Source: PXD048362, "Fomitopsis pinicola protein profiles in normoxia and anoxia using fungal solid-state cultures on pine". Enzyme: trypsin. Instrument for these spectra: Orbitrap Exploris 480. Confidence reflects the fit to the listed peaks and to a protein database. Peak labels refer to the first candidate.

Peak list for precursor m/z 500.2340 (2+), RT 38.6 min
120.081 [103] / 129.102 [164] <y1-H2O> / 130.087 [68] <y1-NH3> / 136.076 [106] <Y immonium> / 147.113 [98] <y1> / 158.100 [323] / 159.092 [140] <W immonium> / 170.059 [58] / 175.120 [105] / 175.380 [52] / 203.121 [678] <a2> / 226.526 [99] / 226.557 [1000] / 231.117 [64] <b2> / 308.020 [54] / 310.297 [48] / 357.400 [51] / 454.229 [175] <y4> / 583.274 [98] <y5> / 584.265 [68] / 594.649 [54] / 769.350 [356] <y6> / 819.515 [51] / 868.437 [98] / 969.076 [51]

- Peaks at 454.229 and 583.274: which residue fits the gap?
  The spacing comes out at 129.045. That corresponds to glutamate (E), residue mass 129.043.

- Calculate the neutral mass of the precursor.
  In daltons, 998.453, from (m/z − 1.00728) × 2.

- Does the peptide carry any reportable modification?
  None to report.

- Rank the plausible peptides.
  MVWEGSYK (prob. 99%)

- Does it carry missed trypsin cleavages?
  No.